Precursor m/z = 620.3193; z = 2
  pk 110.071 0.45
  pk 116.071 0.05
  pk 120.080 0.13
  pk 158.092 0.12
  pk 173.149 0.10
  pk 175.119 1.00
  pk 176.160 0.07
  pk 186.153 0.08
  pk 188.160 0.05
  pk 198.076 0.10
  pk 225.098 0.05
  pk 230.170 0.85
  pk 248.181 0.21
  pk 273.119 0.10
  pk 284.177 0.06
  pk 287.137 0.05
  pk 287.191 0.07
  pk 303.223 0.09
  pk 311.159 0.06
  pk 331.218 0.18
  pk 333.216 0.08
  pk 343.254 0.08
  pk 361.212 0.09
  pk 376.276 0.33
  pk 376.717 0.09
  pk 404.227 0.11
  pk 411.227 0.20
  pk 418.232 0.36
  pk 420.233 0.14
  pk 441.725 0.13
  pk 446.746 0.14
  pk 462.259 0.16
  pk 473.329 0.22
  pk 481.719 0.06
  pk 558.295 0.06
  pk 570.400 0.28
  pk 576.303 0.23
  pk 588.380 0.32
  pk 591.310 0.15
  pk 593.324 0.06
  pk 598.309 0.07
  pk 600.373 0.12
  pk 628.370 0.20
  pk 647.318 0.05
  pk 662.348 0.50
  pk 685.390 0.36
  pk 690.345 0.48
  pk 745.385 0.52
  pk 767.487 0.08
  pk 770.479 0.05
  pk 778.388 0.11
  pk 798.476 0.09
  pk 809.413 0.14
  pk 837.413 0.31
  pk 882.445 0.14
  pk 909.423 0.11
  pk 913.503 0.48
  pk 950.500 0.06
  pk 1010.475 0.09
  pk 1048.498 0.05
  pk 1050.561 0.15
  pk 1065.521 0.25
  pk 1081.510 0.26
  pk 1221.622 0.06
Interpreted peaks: imm. F = 120.080, y1-NH3+ = 158.092, y1+ = 175.119, tag ion = 230.170, y2-NH3+ = 273.119, a1+ = 303.223, b1+ = 331.218, b2+ = 462.259, b3-H2O+ = 558.295, b3+ = 576.303, y5-NH3+ = 647.318, a4+ = 662.348, b4+ = 690.345, y6+ = 778.388, a5+ = 809.413, b5+ = 837.413, y7+ = 909.423, b6+ = 950.500, b7-NH3+ = 1048.498, b7+ = 1065.521
Interpretation: (tmt)-TMNNFLDR
Estimated confidence: 0.99
Modified residues: a TMT 6/10/11-plex tag on the N-terminus
Precursor mass error: -3.2 ppm
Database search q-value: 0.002
Order taken from the database: none

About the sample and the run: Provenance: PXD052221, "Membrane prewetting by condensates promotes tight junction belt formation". Sample organism: Canis lupus familiaris. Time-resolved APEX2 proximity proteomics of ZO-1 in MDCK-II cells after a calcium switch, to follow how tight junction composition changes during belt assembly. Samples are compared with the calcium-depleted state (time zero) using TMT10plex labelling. Recorded for this sample: strain: MDCK-II. Digestion: trypsin. The instrument used was Orbitrap Fusion Lumos.